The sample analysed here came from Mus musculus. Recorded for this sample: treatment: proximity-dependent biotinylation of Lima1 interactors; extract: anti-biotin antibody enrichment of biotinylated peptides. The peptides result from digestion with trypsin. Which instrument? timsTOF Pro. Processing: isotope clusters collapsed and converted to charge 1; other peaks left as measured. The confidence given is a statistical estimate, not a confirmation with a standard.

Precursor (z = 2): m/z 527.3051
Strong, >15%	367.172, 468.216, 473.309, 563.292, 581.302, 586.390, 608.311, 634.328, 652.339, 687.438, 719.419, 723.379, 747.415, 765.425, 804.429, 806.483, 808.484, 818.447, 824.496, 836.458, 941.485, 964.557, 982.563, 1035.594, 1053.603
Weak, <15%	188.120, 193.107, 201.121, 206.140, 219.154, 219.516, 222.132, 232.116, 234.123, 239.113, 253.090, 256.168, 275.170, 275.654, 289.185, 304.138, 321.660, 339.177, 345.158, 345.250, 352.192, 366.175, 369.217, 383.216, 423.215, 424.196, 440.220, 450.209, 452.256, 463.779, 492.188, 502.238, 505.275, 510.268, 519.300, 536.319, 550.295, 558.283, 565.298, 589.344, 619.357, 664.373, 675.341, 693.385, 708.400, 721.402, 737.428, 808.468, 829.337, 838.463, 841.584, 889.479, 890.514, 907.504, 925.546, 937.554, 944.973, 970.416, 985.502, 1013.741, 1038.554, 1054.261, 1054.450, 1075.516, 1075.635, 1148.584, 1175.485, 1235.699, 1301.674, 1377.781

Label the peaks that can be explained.
  201.121 y2-NH3
  239.113 internal TH
  289.185 y3
  339.177 a4
  367.172 b4
  383.216 b8++
  440.220 a5
  450.209 b5-H2O
  468.216 b5
  473.309 y5
  563.292 b6-H2O
  581.302 b6
  586.390 y6
  634.328 b7-H2O
  652.339 b7
  687.438 y7
  737.428 a8
  747.415 b8-H2O
  765.425 b8
  806.483 y8-H2O
  808.468 a9
  818.447 b9-H2O
  824.496 y8
  836.458 b9
  889.479 b10-H2O
  907.504 b10
  925.546 y9
  964.557 y10-H2O
  982.563 y10
  1053.603 prec

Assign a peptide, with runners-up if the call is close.
AGTHTLALAAK, probability 99%

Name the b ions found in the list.
b4, b5, b6, b7, b8, b9 and b10.

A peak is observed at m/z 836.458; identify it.
Ion: b9. m/z: 836.458. Corresponds to the first 9 residues (AGTHTLALA), charge 1+.